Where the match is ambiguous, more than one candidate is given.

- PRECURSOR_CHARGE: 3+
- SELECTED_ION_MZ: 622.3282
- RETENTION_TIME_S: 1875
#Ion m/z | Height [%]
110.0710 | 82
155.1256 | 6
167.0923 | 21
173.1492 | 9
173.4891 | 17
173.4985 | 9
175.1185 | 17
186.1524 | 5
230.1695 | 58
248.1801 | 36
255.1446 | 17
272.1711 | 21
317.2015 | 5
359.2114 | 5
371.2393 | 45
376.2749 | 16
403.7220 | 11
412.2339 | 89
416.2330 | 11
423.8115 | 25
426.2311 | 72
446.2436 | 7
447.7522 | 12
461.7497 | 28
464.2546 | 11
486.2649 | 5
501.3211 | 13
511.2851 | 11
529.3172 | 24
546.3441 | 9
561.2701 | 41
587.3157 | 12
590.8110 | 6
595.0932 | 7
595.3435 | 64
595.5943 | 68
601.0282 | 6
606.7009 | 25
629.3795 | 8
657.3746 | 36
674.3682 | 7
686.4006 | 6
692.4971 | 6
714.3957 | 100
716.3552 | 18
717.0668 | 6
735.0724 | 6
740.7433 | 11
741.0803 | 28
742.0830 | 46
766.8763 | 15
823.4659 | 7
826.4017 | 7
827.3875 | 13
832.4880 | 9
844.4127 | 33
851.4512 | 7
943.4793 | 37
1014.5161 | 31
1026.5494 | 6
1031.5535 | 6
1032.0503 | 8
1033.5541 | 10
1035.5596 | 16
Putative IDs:
- (tmt)-EGLQGHAVQETDVPR (0.99)
Modified residues: a TMT 6/10/11-plex tag on the N-terminus | Formula: C76[13C]4H130N23[15N]O27 | Calculated monoisotopic mass: 1863.9642 Da | Precursor error: -0.8 ppm | Share of listed intensity explained: 51% | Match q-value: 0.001 | Specificity: one end was not made by the enzyme
Ions assigned:
m/z 175.1185: y(1)
m/z 272.1711: y(2)
m/z 371.2393: y(3)
m/z 486.2649: y(4)
m/z 587.3157: y(5)
m/z 716.3552: y(6)
m/z 844.4127: y(7)
m/z 943.4793: y(8)
m/z 1014.5161: y(9)
m/z 359.2114: b(1)
m/z 416.2330: b(2)
m/z 529.3172: b(3)
m/z 657.3746: b(4)
m/z 714.3957: b(5)
m/z 851.4512: b(6)
m/z 426.2311: b(6)++
m/z 461.7497: b(7)++
m/z 511.2851: b(8)++
m/z 255.1446: y(2)-NH3
m/z 826.4017: y(7)-H2O
m/z 827.3875: y(7)-NH3
m/z 501.3211: a(3)
m/z 629.3795: a(4)
m/z 686.4006: a(5)
m/z 110.0710: H immonium
m/z 230.1695: intact tag

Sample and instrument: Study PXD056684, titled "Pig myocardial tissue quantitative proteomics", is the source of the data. The sample was taken from Sus scrofa domesticus. Proteolytic enzyme: trypsin. MS instrument: Orbitrap Fusion | fragmentation: HCD.